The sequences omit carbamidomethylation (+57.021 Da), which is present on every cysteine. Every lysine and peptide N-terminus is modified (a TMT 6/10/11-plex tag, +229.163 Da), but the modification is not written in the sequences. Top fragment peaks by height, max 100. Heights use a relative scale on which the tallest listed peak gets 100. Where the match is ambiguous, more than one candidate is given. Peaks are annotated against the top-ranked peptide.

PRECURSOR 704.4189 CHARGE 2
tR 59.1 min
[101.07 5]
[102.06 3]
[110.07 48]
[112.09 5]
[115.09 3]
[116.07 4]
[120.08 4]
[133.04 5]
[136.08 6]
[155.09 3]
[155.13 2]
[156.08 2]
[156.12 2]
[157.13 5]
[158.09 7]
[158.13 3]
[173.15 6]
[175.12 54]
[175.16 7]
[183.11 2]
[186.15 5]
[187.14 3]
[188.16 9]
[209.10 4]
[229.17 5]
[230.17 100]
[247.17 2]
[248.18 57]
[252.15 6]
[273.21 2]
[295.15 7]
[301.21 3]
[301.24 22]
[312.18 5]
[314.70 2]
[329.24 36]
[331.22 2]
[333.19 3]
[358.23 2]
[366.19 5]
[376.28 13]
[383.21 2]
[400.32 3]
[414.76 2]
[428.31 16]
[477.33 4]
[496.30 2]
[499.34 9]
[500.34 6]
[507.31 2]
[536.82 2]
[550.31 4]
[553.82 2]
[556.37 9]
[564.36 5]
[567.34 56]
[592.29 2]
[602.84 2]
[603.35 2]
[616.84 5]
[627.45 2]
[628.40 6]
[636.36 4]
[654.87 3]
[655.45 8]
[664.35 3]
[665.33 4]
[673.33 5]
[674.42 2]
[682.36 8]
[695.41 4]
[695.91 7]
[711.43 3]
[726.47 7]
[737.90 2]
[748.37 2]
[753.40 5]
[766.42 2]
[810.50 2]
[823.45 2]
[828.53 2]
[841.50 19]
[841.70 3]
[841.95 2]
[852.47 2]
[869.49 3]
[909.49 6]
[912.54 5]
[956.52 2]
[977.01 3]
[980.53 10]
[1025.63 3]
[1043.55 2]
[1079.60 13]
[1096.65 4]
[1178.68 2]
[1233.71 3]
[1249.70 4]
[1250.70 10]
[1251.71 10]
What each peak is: 175.12 y_1 +R | 312.18 y_2 +H | 383.21 y_3 +A | 496.30 y_4 +L | 567.34 y_5 +A | 682.36 y_6 +N[Deamidated] | 753.40 y_7 +A | 852.47 y_8 +V | 909.49 y_9 +G | 980.53 y_10 +A | 1079.60 y_11 +V | 329.24 b_1 +V | 428.31 b_2 +V | 499.34 b_3 +A | 556.37 b_4 +G | 726.47 b_6 +VA | 841.50 b_7 +N[Deamidated] | 912.54 b_8 +A | 1025.63 b_9 +L | 1096.65 b_10 +A | 1233.71 b_11 +H | 158.09 y_1-NH3 | 295.15 y_2-NH3 | 366.19 y_3-NH3 | 550.31 y_5-NH3 | 665.33 y_6-NH3 | 301.24 a_1 | 400.32 a_2 | 695.41 precursor-H2O++ | 695.91 precursor-NH3++ | 209.10 int. AH | 110.07 immonium H | 112.09 immonium R-NH3 | 230.17 intact tag
Proposed peptides: {"VVAGVAN[Deamidated]ALAHR": "confident"}
PTMs: deamidation on N7 | Error: +2.5 ppm | Bonds covered: 11 of 11 | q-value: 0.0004 | Stretches of unproven order: none

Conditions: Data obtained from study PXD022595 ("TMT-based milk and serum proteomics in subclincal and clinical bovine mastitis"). The sample derives from Bos taurus. Conditions of this sample: material: serum. Proteins were proteolysed with trypsin. Which instrument? Q Exactive.